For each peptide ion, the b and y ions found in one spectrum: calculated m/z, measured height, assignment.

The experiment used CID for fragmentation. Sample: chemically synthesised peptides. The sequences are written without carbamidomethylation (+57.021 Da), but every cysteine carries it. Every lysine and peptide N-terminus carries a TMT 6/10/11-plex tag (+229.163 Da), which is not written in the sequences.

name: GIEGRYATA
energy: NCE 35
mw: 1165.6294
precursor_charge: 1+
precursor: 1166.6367
Peak m/z     height       ion
400.276      10           b2
529.318      28           b3
581.304      4            y5
586.340      8            b4
638.326      100          y6
742.441      36           b5
767.368      5            y7
880.452      4            y8
905.504      9            b6
976.541      14           b7
1077.589     31           b8

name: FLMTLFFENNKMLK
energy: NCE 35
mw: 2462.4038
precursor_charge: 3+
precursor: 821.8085
Peak m/z     height       ion
245.184      8            y2^2
376.276      100          y1
377.239      40           b1
489.360      32           y2
490.323      40           b2
546.354      12           y5^2
603.376      48           y6^2
620.400      32           y3
621.363      28           b3
667.897      20           y7^2
722.411      40           b4
741.431      32           y8^2
814.965      4            y9^2
835.495      12           b5
871.507      16           y10^2
922.513      56           b11^2
982.563      20           b6
988.033      60           b12^2
1044.094     20           y13^2
1044.575     36           b13^2
1258.674     12           b8
1334.787     8            y7
1372.717     4            b9
1486.760     20           b10

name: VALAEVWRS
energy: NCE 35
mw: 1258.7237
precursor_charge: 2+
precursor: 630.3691
Peak m/z     height       ion
262.151      2            y2
329.239      32           b1
400.276      30           b2
448.230      7            y3
466.253      1            y8^2
513.360      32           b3
547.299      64           y4
577.848      100          b8^2
584.397      32           b4
676.341      9            y5
713.440      94           b5
747.378      25           y6
812.508      69           b6
860.462      27           y7
931.500      73           y8
998.587      9            b7

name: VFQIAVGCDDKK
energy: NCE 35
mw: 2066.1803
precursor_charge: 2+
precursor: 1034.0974
Peak m/z     height       ion
329.239      5            b1
376.276      4            y1
476.307      10           b2
590.823      2            y6^2
604.366      34           b3
640.358      2            y7^2
675.876      3            y8^2
717.450      30           b4
732.418      8            y9^2
733.534      100          y2
788.487      44           b5
796.448      2            y10^2
846.463      3            b11^2
848.561      46           y3
869.982      15           y11^2
887.555      43           b6
944.577      9            b7
963.588      7            y4
1104.607     3            b8
1123.618     7            y5
1180.640     58           y6
1219.634     32           b9
1279.708     20           y7
1334.661     64           b10
1350.745     38           y8
1463.829     14           y9
1591.888     4            y10
1691.919     4            b11
1738.956     12           y11

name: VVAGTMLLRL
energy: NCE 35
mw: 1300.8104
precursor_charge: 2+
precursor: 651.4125
Peak m/z     height       ion
288.203      4            y2
329.239      16           b1
401.287      4            y3
428.307      14           b2
437.763      3            y8^2
487.297      4            y9^2
499.344      6            b3
514.371      12           y4
556.366      9            b4
585.865      100          b9^2
645.412      3            y5
657.413      6            b5
746.459      4            y6
788.454      18           b6
803.481      15           y7
874.518      21           y8
901.538      12           b7
973.586      27           y9
1014.622     10           b8
1170.723     1            b9

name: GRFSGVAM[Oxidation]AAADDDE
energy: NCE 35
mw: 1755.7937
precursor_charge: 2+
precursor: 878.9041
Peak m/z     height       ion
443.293      1            b2
452.764      2            b7^2
526.281      4            b8^2
561.800      9            b9^2
564.178      4            y5
597.319      12           b10^2
632.837      12           b11^2
635.216      3            y6
677.393      2            b4
690.351      59           b12^2
706.253      6            y7
734.415      2            b5
747.864      80           b13^2
805.378      100          b14^2
833.483      12           b6
853.288      2            y8
904.520      8            b7
924.325      2            y9
1051.556     5            b8
1122.593     4            b9
1193.630     5            b10
1264.667     1            b11